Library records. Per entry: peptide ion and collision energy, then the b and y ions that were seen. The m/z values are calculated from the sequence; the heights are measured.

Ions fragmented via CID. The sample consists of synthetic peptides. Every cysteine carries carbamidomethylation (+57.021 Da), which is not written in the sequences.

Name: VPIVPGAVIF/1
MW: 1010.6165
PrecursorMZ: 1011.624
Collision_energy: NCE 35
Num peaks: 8
310.2125 2 b3
409.2809 4 b4
603.3501 100 y6
634.3923 20 b7
702.4185 22 y7
733.4607 44 b8
846.5447 53 b9
912.5553 2 y9

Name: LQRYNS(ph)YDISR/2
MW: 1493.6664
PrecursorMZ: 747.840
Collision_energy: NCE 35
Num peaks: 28
242.1499 7 b2
262.1510 15 y2
327.1663 3 y5^2
375.2350 100 y3
398.2510 20 b3
410.6655 4 y6^2
421.6815 2 b6^2
467.6870 4 y7^2
490.2620 32 y4
503.2131 29 b7^2
549.2186 2 y8^2
560.7266 18 b8^2
561.3143 20 b4
617.2686 10 b9^2
627.2692 44 y9^2
653.3253 81 y5
660.7847 7 b10^2
675.3573 22 b5
691.2985 58 y10^2
820.3237 7 y6
842.3557 5 b6
934.3666 9 y7
1005.4189 6 b7
1097.4299 10 y8
1120.4459 50 b8
1233.5300 21 b9
1253.5310 2 y9
1320.5620 2 b10

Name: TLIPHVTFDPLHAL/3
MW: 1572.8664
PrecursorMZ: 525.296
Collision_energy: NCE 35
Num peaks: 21
215.1390 18 b2
275.6710 2 y5^2
328.2231 4 b3
331.2052 2 b6^2
381.7291 1 b7^2
406.7187 1 y7^2
453.2820 1 y4
457.2425 2 y8^2
506.7767 6 y9^2
512.7767 4 b9^2
550.3348 11 y5
562.3348 2 b5
575.3062 16 y10^2
623.8326 41 y11^2
661.4032 3 b6
665.3617 3 y6
680.3746 100 y12^2
686.3746 3 b12^2
736.9166 9 y13^2
812.4301 3 y7
913.4778 3 y8

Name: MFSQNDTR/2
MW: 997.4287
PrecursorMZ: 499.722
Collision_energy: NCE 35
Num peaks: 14
175.1190 2 y1
276.1666 31 y2
279.1162 28 b2
360.6672 5 y6^2
366.1482 4 b3
391.1936 3 y3
434.2014 3 y7^2
494.2068 2 b4
505.2365 4 y4
608.2497 3 b5
633.2951 8 y5
720.3271 100 y6
723.2767 26 b6
867.3955 14 y7

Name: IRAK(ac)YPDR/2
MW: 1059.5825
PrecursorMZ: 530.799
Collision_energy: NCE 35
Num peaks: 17
175.1190 32 y1
256.1712 1 b4^2
270.1924 6 b2
275.6346 2 y4^2
290.1459 1 y2
337.7029 1 b5^2
341.2296 2 b3
387.1987 10 y3
396.2060 1 y6^2
474.2565 5 y7^2
511.3351 9 b4
550.2620 8 y4
674.3984 29 b5
720.3675 5 y5
771.4512 1 b6
791.4046 33 y6
886.4781 100 b7

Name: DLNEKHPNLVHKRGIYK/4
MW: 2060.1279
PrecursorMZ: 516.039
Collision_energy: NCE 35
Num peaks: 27
212.1337 2 y3^2
229.1183 3 b2
310.1761 1 y2
343.1612 1 b3
442.2664 100 y11^3
451.2720 4 y7^2
472.2038 6 b4
474.7303 3 b8^2
480.2816 3 y4
487.9528 55 y12^3
500.8062 7 y8^2
531.2723 10 b9^2
557.3482 10 y9^2
573.6653 7 y14^3
580.8066 2 b10^2
584.6603 5 b15^3
600.2988 8 b5
611.6796 82 y15^3
614.3697 10 y10^2
636.3828 1 y5
639.0148 31 b16^3
649.3360 3 b11^2
662.8961 26 y11^2
731.4255 15 y12^2
737.3577 3 b6
795.4730 3 y13^2
901.5366 1 y7

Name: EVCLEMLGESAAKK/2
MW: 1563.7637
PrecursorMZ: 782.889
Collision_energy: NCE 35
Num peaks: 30
229.1183 2 b2
275.2078 4 y2
346.2449 5 y3
389.1489 10 b3
402.2347 3 y8^2
417.2820 7 y4
467.7549 1 y9^2
502.2330 5 b4
504.3140 28 y5
532.2762 3 y10^2
588.8183 4 y11^2
631.2756 10 b5
633.3566 14 y6
668.8336 87 y12^2
690.3781 100 y7
709.8364 4 b13^2
718.3678 22 y13^2
762.3161 14 b6
803.4622 45 y8
875.4001 14 b7
932.4216 5 b8
934.5026 65 y9
1061.4642 9 b9
1063.5452 62 y10
1148.4962 2 b10
1176.6293 26 y11
1219.5333 2 b11
1290.5704 6 b12
1336.6599 12 y12
1418.6654 4 b13